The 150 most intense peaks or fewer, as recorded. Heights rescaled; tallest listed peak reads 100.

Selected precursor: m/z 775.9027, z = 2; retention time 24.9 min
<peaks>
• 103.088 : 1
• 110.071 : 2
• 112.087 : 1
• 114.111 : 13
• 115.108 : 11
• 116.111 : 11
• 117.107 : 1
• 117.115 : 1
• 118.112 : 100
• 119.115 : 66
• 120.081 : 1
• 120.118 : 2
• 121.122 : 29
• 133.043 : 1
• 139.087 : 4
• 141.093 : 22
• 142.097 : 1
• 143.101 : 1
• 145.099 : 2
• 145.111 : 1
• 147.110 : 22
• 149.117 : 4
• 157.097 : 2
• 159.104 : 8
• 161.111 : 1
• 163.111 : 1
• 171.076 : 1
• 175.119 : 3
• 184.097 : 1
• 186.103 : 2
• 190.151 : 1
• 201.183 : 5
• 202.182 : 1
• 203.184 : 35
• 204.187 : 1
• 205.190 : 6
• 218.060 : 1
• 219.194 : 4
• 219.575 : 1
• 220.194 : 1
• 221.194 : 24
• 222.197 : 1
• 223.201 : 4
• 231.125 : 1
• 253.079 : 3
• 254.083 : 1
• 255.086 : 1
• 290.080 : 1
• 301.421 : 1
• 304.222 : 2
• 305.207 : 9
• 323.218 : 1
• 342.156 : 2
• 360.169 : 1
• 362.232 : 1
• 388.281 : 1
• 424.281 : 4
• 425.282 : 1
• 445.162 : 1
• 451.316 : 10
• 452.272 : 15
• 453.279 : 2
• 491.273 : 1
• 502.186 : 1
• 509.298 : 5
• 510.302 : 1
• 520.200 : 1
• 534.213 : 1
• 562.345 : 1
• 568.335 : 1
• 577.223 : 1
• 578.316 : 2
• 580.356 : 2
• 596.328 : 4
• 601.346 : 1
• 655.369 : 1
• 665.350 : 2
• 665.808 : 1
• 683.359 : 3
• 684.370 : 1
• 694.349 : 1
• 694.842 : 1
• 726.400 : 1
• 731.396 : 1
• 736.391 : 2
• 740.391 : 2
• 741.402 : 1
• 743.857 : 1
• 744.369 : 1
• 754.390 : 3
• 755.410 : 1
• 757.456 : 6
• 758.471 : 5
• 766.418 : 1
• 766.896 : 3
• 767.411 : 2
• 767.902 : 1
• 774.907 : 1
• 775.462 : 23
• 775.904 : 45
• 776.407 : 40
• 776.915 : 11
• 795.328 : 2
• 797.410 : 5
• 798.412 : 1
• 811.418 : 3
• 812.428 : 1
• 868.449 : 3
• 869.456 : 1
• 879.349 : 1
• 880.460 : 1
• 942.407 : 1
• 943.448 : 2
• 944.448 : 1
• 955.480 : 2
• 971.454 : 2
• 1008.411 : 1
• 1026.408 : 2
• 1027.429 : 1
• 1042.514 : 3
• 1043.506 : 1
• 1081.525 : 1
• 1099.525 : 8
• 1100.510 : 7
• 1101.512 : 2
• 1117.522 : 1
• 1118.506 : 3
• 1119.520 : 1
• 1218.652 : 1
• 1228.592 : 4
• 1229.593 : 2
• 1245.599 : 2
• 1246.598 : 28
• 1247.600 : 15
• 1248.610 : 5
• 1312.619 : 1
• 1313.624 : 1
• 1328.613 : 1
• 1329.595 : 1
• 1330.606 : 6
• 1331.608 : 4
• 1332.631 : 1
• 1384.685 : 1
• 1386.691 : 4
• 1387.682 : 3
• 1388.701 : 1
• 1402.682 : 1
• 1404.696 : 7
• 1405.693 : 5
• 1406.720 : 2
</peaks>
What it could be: {"[+304.2054]-FGSSAGC[+57.0215]EK[+304.2054]": 0.99}
Modifications: an iTRAQ 8-plex tag on the N-terminus, carbamidomethylation on C7 and an iTRAQ 8-plex tag on K9
Precursor error: -7.2 ppm
Share of listed intensity explained: 55%
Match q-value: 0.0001
Termini: one end was not made by the enzyme
Fragment matches: 114.111: reporter, 115.108: reporter, 116.111: reporter, 117.107: reporter, 117.115: reporter, 118.112: reporter, 119.115: reporter, 120.118: reporter, 121.122: reporter, 133.043: Imm-C(cam), 424.281: a1, 425.282: a1 13C, 451.316: y1, 452.272: b1, 453.279: b1 13C, 509.298: b2, 510.302: b2 13C, 562.345: y2-H2O, 568.335: a3, 578.316: b3-H2O, 580.356: y2, 596.328: b3, 655.369: a4, 665.350: b4-H2O, 683.359: b4, 726.400: a5, 736.391: b5-H2O, 740.391: y3, 754.390: b5, 766.896: precursor-H2O++, 775.904: precursor++, 776.407: precursor++ 13C, 776.915: precursor++ 13C2, 797.410: y4, 798.412: y4 13C, 811.418: b6, 812.428: b6 13C, 868.449: y5, 869.456: y5 13C, 943.448: a7, 944.448: a7 13C, 955.480: y6, 971.454: b7, 1042.514: y7, 1081.525: y8-H2O, 1099.525: y8, 1100.510: b8, 1101.512: b8 13C

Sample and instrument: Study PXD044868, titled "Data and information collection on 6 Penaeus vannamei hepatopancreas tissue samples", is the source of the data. The biological material was derived from Penaeus vannamei. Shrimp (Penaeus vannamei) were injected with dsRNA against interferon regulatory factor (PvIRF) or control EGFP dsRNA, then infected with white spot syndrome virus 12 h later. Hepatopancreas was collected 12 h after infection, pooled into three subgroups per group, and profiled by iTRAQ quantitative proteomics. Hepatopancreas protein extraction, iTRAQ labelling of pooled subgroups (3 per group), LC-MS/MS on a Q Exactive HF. The sample: material: hepatopancreas; treatment: white spot syndrome virus infection; time: 12 h post infection. Proteolysis was carried out with trypsin. These spectra were measured on Q Exactive HF.